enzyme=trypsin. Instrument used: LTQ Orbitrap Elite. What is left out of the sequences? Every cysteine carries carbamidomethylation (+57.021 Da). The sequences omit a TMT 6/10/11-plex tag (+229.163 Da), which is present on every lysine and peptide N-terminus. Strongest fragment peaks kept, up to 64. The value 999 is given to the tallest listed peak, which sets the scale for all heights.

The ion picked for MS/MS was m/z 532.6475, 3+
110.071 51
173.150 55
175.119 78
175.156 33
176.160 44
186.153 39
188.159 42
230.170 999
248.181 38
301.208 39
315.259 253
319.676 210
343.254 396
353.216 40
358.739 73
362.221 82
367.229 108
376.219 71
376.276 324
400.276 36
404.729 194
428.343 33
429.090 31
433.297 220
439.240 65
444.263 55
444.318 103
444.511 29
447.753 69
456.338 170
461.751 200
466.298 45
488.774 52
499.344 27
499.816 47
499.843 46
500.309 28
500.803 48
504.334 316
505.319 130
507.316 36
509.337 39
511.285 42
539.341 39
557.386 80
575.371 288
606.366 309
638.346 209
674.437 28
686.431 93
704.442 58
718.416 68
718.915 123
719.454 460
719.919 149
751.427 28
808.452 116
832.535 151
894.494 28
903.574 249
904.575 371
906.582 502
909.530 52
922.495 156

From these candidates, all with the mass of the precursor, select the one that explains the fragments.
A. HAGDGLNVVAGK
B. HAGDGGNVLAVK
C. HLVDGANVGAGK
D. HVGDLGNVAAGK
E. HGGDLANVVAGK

Candidate D. A count of matched b and y ions gives 4 for A, 2 for B, 6 for C, 16 for D and 4 for E.

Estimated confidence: 99%
Assignments:
| m/z | ion |
|---|---|
| 110.071 | imm. H |
| 230.170 | tag ion |
| 319.676 | b4^2 |
| 367.229 | b1 |
| 376.219 | b5^2 |
| 376.276 | y1 |
| 404.729 | b6^2 |
| 433.297 | y2 |
| 461.751 | b7^2 |
| 466.298 | b2 |
| 504.334 | y3 |
| 511.285 | b8^2 |
| 575.371 | y4 |
| 638.346 | b4 |
| 674.437 | y5 |
| 751.427 | b5 |
| 808.452 | b6 |
| 894.494 | a7 |
| 922.495 | b7 |